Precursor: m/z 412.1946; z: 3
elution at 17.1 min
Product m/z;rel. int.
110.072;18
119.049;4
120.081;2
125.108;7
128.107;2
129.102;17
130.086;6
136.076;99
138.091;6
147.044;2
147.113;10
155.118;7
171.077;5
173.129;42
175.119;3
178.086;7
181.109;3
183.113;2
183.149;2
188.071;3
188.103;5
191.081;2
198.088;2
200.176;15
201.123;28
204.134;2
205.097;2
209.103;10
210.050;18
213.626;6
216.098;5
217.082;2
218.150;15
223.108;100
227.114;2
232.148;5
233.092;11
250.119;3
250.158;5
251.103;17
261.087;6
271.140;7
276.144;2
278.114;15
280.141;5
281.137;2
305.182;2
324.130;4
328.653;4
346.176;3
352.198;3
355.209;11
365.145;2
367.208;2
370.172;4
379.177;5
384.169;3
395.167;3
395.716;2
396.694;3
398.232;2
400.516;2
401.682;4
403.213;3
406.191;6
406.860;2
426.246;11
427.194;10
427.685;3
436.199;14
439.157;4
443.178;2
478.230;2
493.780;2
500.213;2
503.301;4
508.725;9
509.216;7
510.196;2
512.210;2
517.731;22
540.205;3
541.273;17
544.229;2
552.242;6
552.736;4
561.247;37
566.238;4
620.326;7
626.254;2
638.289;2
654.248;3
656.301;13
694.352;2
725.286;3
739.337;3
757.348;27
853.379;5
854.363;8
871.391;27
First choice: LSYNTDDAHAK
Posterior probability: 0.99
Elemental formula: C52H79N15O20
Error: -0.5 ppm
Intensity explained: 80%
Backbone bonds with an ion: 10 of 10
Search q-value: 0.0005
Organism: Bacillus subtilis
Neutral mass: 1233.562 Da
Order taken from the database: none
Peak assignments: 147.113 (y1), 218.150 (y2), 355.209 (y3), 426.246 (y4), 213.626 (y4++), 541.273 (y5), 271.140 (y5++), 656.301 (y6), 328.653 (y6++), 757.348 (y7), 379.177 (y7++), 871.391 (y8), 436.199 (y8++), 517.731 (y9++), 561.247 (y10++), 201.123 (b2), 478.230 (b4), 509.216 (b9++), 129.102 (y1-H2O), 130.086 (y1-NH3), 638.289 (y6-H2O), 739.337 (y7-H2O), 370.172 (y7-H2O++), 853.379 (y8-H2O), 854.363 (y8-NH3), 427.194 (y8-H2O++), 427.685 (y8-NH3++), 508.725 (y9-H2O++), 552.242 (y10-H2O++), 552.736 (y10-NH3++), 183.113 (b2-H2O), 346.176 (b3-H2O), 500.213 (b9-H2O++), 173.129 (a2), 406.191 (parent-H2O+++), 181.109 (AH-CO internal), 188.103 (NT-CO internal), 198.088 (NT-H2O internal), 209.103 (AH internal), 216.098 (NT internal), 217.082 (TD internal), 223.108 (SY-CO internal), 233.092 (SY-H2O internal), 250.119 (YN-CO internal), 251.103 (SY internal), 278.114 (YN internal), 280.141 (AHA internal), 324.130 (DAH internal), 365.145 (SYN internal), 395.167 (DAHA internal), 439.157 (DDAH internal), 110.072 (imm. H), 136.076 (imm. Y)

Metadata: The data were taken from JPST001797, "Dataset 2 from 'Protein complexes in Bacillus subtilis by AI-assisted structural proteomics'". The origin of the sample is Bacillus subtilis subsp. subtilis str. 168. Recorded for this sample: strain: 168; material: cell debris (insoluble fraction); treatment: in-cell crosslinking with DSSO; fraction: SCX 14. Digestion of the proteins employed trypsin. MS instrument: Q Exactive HF.